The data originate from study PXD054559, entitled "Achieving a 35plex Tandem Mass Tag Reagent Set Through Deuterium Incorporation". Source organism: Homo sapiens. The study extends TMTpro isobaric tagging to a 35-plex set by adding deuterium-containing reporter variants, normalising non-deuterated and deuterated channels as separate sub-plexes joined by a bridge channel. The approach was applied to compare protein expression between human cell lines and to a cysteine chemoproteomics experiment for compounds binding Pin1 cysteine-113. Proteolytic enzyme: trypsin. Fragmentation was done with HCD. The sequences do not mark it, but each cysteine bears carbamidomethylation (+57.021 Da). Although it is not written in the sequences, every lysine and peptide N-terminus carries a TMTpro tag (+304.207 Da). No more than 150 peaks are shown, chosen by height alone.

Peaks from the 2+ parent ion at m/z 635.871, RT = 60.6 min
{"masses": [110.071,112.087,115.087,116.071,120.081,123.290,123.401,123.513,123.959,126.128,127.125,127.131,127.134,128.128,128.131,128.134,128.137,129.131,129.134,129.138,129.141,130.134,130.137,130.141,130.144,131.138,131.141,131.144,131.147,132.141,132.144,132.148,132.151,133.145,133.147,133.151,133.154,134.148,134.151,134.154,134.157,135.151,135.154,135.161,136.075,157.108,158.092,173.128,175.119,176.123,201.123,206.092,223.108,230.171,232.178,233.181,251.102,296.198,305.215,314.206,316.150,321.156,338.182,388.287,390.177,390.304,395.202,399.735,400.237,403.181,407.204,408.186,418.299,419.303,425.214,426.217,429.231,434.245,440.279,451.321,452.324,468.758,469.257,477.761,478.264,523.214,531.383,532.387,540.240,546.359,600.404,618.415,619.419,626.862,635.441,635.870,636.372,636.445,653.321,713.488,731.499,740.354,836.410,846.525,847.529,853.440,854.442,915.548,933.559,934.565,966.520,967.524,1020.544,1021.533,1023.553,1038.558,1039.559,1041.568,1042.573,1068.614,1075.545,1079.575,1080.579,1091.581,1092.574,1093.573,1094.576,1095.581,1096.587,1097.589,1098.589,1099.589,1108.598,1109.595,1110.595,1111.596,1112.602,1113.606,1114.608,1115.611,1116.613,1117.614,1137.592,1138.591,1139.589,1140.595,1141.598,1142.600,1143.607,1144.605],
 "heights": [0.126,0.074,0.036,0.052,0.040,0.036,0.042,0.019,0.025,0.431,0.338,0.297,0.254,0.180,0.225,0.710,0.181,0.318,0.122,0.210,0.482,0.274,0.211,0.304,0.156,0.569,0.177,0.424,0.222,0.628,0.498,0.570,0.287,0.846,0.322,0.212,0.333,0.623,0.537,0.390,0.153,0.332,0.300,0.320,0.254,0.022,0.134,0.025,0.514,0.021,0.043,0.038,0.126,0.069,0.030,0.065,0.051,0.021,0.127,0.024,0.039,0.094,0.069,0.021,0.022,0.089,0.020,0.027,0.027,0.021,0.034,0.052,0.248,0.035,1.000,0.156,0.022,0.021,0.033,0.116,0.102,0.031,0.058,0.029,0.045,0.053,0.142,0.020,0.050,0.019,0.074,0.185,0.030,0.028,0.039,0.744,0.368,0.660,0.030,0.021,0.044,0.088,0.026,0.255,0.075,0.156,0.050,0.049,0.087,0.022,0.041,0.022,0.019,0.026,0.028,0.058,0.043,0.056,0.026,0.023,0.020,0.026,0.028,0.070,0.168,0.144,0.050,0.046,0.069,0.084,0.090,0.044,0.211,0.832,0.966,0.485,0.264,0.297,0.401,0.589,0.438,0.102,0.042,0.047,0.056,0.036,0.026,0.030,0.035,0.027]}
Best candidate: LLSLDSYR (0.99)
Intensity explained: 69%; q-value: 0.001; Protein match: Procollagen-lysine,2-oxoglutarate 5-dioxygenase 1 (PLOD1, Q02809); Protein positions: 505-512; Protein's organism: Homo sapiens; Neutral mass: 1269.727 Da
Annotated peaks:
425.214 y3
133.145 reporter ion
635.870 p++
128.134 reporter ion
132.141 reporter ion
134.148 reporter ion
132.148 reporter ion
131.138 reporter ion
134.151 reporter ion
175.119 y1
132.144 reporter ion
129.141 reporter ion
126.128 reporter ion
131.144 reporter ion
134.154 reporter ion
636.372 p++ 13C
127.125 reporter ion
133.154 reporter ion
135.151 reporter ion
133.147 reporter ion
135.161 reporter ion
129.131 reporter ion
130.141 reporter ion
135.154 reporter ion
127.131 reporter ion
132.151 reporter ion
130.134 reporter ion
846.525 b5
127.134 reporter ion
136.075 immonium Y
418.299 b1
128.131 reporter ion
131.147 reporter ion
133.151 reporter ion
130.137 reporter ion
129.138 reporter ion
618.415 b3
128.137 reporter ion
128.128 reporter ion
131.141 reporter ion
426.217 y3 13C
130.144 reporter ion
853.440 y7
134.157 reporter ion
531.383 b2
158.092 y1-NH3
305.215 cleaved tag
129.134 reporter ion
321.156 y2-NH3
390.304 a1
740.354 y6
933.559 b6
847.529 b5 13C
600.404 b3-H2O
112.087 immonium R-NH3
338.182 y2
523.214 y4-NH3
408.186 y3-NH3
854.442 y7 13C
540.240 y4
915.548 b6-H2O
731.499 b4
316.150 int. SLD
419.303 b1 13C
407.204 y3-H2O
653.321 y5
619.419 b3 13C
626.862 p-H2O++
836.410 y7-NH3
314.206 int. LSL
429.231 int. LSLD
157.108 y1-H2O
934.565 b6 13C
176.123 y1 13C
296.198 int. LSL-H2O
713.488 b4-H2O
403.181 int. SLDS
532.387 b2 13C